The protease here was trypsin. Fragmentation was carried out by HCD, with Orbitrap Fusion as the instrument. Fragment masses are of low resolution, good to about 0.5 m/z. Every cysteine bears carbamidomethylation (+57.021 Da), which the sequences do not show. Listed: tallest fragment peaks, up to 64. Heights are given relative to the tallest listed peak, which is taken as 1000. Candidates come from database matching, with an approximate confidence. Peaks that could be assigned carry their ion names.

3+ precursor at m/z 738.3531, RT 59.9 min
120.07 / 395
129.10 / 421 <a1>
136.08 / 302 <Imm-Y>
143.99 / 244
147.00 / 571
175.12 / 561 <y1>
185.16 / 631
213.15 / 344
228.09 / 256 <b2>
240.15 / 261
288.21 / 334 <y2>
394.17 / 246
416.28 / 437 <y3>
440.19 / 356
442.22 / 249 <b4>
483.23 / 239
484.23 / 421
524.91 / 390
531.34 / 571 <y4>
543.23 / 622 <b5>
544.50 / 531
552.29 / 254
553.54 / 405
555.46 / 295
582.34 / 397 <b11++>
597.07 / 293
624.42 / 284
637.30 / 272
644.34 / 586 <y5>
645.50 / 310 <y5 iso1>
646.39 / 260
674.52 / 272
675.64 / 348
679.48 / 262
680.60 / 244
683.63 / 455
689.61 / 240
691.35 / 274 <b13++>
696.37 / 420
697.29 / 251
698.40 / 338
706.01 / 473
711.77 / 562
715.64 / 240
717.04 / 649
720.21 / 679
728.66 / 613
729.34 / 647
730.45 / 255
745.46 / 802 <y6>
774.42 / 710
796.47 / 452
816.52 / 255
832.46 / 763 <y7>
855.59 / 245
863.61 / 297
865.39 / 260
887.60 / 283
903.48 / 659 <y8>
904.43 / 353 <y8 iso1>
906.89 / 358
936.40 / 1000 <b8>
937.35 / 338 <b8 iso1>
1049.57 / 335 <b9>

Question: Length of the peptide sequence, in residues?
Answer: 20 amino acid residues.

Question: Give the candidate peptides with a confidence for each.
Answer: RADVTYDDIGGM(+15.99)ASTIDQLR, 99%

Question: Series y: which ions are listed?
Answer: y1, y2, y3, y4, y5, y6, y7 and y8.

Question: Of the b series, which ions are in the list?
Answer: b2, b4, b5, b8, b9, b11 and b13.